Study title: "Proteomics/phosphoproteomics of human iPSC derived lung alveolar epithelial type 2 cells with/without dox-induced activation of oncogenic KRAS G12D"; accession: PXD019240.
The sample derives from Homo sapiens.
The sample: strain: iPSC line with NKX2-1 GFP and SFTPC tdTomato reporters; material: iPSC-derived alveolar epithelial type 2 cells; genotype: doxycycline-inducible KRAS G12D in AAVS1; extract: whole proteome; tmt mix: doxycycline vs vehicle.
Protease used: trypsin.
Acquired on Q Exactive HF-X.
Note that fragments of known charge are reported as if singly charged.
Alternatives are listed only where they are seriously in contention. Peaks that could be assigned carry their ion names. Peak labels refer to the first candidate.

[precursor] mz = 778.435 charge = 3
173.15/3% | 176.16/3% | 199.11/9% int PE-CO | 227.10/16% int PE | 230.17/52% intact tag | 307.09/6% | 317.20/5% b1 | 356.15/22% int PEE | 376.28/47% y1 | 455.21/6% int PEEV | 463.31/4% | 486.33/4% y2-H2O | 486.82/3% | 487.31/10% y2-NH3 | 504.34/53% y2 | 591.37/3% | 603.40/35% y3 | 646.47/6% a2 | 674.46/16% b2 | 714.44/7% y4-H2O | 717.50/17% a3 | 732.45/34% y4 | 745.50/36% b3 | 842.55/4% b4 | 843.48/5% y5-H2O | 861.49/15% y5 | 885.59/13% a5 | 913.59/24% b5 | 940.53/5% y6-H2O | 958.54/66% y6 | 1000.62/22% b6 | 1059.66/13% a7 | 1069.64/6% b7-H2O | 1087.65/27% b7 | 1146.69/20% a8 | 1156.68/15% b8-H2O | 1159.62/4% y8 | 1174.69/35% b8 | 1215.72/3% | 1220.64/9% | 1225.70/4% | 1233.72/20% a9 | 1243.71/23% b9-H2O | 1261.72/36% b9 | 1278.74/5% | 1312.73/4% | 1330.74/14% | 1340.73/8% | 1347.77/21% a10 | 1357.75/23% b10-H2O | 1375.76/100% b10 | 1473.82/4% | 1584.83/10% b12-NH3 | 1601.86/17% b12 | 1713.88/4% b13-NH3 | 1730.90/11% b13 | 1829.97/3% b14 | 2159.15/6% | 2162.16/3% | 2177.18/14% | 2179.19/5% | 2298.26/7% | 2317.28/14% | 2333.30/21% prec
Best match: (+229.16)-SK(+229.16)APASSSSNPEEVQK(+229.16) [secure]
Share of listed intensity explained: 89%
Bonds covered: 15 of 15
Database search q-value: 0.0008
Observed mass: 2332.283 Da